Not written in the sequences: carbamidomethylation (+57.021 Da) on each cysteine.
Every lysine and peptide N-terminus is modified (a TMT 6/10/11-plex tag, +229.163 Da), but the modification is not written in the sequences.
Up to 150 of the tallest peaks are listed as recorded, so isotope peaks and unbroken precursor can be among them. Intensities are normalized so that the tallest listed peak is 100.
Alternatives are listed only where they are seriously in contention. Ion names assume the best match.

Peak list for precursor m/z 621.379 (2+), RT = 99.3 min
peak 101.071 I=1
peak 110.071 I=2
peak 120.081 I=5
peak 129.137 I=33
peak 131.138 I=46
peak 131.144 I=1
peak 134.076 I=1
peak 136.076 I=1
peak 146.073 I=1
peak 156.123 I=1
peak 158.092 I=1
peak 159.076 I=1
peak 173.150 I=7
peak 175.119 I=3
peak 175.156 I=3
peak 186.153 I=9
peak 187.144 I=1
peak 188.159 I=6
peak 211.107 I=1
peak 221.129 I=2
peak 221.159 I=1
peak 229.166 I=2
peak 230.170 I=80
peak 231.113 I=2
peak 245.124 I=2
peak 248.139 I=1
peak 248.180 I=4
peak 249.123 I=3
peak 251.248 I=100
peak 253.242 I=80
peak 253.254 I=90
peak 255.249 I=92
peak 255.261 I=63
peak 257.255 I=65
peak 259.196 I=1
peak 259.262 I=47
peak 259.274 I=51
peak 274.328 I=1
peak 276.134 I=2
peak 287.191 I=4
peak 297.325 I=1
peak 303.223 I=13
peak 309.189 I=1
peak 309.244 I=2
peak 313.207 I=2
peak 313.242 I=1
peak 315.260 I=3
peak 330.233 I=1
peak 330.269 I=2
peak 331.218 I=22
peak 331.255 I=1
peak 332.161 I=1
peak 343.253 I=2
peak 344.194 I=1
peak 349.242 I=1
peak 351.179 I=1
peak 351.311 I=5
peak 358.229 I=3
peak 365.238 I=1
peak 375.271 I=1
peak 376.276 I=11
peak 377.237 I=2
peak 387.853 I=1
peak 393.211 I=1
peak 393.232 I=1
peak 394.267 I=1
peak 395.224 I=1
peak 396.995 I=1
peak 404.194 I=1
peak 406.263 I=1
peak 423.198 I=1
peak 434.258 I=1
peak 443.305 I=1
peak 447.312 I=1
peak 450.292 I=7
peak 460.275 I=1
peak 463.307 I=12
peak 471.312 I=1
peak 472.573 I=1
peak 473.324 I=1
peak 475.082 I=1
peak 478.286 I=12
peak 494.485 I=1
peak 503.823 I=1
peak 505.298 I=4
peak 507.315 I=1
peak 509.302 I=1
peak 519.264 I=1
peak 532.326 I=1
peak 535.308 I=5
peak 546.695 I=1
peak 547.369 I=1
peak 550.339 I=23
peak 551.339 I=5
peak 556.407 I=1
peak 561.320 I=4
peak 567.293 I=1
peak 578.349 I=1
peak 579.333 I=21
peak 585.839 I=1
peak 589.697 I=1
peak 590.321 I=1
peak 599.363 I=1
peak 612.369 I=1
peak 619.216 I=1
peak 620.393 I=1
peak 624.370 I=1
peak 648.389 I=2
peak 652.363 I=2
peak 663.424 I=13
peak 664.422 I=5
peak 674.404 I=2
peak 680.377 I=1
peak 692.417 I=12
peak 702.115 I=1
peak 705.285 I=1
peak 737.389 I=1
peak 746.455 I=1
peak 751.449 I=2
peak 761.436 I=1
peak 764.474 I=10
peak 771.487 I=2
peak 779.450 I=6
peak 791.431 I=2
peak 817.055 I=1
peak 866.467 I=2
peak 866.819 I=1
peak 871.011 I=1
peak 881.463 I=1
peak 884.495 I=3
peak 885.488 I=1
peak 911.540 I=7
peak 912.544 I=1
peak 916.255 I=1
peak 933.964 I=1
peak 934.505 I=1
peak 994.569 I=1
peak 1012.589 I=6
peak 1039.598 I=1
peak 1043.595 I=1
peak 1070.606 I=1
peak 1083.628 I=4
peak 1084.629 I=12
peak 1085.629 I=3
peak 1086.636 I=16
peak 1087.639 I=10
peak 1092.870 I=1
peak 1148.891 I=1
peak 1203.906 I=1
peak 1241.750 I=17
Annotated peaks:
| m/z | ion |
|---|---|
| 376.276 | y(1) |
| 463.307 | y(2) |
| 550.339 | y(3) |
| 663.424 | y(4) |
| 764.474 | y(5) |
| 911.540 | y(6) |
| 331.218 | b(1) |
| 478.286 | b(2) |
| 579.333 | b(3) |
| 692.417 | b(4) |
| 779.450 | b(5) |
| 532.326 | y(3)-H2O |
| 746.455 | y(5)-H2O |
| 460.275 | b(2)-H2O |
| 561.320 | b(3)-H2O |
| 674.404 | b(4)-H2O |
| 761.436 | b(5)-H2O |
| 303.223 | a(1) |
| 450.292 | a(2) |
| 664.422 | a(4) |
| 612.369 | precursor-H2O 2+ |
| 1241.750 | precursor |
| 120.081 | immonium F |
| 230.170 | tag ion |
| 129.137 | tag reporter |
| 131.138 | tag reporter |
| 131.144 | tag reporter |
| 551.339 | y(3) isotope |
| 912.544 | y(6) isotope |
Shortlist:
1. TFTLSSK (99%)
Calculated mass: 1240.7433 Da | Share of listed intensity explained: 32% | Stretches of unproven order: none

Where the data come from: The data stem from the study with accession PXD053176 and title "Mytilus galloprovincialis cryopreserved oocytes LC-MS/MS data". Biological source: Mytilus galloprovincialis. The protein sample was treated with trypsin for digestion. Run on LTQ Orbitrap Elite.